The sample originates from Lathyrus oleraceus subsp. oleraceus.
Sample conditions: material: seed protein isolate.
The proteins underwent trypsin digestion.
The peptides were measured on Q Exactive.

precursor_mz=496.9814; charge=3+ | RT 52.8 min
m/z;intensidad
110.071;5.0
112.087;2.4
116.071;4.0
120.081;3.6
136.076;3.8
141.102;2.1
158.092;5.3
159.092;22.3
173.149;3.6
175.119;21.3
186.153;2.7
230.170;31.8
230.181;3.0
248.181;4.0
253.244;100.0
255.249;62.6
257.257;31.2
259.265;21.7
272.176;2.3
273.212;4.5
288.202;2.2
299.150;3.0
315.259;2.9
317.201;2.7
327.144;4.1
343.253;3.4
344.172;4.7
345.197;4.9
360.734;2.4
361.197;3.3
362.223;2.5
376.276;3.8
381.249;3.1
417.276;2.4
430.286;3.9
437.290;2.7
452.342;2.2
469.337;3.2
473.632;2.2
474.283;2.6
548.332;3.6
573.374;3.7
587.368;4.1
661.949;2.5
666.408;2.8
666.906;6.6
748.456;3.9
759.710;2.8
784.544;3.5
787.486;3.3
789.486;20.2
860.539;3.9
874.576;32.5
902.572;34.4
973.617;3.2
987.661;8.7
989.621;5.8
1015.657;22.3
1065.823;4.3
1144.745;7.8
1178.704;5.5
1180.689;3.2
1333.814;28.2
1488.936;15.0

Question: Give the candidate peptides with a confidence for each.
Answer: {"(tmt)-DK(tmt)SIILWR": 0.99}

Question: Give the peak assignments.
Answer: y1 175.119, y2 361.197, y3 474.283, y4 587.368, y6 787.486, y7 1144.745, b1 345.197, b3 789.486, b4 902.572, b5 1015.657, y1-NH3 158.092, y2-NH3 344.172, a1 317.201, a4 874.576, a5 987.661, precursor 1488.936, imm. R-NH3 112.087, imm. W 159.092, intact tag 230.170

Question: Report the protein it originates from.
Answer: Guanine nucleotide-binding protein subunit beta (KIW84_070133, A0A9D4VEV3, Pisum sativum), residues 37 to 44.

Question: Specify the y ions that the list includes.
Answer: y1, y2, y3, y4, y6 and y7.

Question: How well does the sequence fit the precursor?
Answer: The error is -0.4 ppm relative to the theoretical m/z of 496.9816.

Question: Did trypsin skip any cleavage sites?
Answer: No cut occurred after K2, so the count is 1.